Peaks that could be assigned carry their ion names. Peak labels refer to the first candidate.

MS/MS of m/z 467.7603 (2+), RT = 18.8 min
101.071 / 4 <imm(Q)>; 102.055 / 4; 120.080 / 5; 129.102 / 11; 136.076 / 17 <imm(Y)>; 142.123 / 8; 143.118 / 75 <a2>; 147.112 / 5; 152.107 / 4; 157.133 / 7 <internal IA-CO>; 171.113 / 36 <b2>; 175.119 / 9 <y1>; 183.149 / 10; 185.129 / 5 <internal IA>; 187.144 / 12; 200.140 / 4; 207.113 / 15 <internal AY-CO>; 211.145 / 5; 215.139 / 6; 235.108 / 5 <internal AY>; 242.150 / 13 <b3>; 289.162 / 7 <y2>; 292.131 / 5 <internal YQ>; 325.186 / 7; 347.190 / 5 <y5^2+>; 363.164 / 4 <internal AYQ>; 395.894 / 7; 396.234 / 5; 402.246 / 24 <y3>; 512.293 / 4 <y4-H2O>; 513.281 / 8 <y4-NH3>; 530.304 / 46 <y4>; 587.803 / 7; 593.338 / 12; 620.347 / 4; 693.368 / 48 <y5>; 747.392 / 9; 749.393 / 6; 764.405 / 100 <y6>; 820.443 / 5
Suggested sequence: GIAYQINR, confident, 99%
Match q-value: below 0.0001 | Organism: Cellulophaga lytica | Neutral mass: 933.506 Da

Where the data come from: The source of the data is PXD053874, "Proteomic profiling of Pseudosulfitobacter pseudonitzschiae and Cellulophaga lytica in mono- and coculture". The study covers Cellulophaga lytica and Pseudosulfitobacter pseudonitzschiae. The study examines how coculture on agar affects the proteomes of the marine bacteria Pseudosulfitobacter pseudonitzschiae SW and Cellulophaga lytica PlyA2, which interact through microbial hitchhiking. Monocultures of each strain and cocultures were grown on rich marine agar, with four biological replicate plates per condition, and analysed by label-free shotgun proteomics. Digestion protease: trypsin. Measured on Orbitrap Exploris 480 (HCD).